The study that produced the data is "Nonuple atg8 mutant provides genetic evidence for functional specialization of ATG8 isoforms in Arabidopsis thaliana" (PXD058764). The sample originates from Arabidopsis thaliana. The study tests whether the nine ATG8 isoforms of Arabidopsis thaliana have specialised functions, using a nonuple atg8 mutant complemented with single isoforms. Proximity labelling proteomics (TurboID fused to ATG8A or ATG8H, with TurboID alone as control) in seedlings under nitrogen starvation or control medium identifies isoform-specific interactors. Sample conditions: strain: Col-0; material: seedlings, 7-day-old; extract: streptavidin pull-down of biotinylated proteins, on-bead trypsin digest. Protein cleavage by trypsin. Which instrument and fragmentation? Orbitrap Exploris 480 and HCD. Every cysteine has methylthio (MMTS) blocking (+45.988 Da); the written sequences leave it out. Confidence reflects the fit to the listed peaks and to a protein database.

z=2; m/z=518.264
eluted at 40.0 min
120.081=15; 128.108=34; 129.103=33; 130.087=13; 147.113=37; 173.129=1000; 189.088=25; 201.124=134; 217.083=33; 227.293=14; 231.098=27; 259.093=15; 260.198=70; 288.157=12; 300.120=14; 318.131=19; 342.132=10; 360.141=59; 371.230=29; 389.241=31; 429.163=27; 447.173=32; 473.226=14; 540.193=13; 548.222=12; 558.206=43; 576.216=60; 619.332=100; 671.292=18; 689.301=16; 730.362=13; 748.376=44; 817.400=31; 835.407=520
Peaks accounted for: 147.113 [y1], 260.198 [y2], 389.241 [y3], 619.332 [y5], 748.376 [y6], 835.407 [y7], 201.124 [b2], 288.157 [b3], 129.103 [y1-18], 130.087 [y1-17], 371.230 [y3-18], 730.362 [y6-18], 817.400 [y7-18], 173.129 [a2], 189.088 [SE-28 internal], 217.083 [SE internal], 231.098 [ET internal], 259.093 [EE internal], 300.120 [SET-18 internal], 318.131 [SET internal], 342.132 [ETE-18 internal], 360.141 [ETE internal], 447.173 [SETE internal], 473.226 [TEEL internal]
Interpretation: SISETEELK (secure)
Mods: none; Molecular formula: C43H74N10O19; Explained intensity: 90%; Bonds covered: 6 of 8; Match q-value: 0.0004; Residues whose order the peaks leave open: S1-I2, T5-E6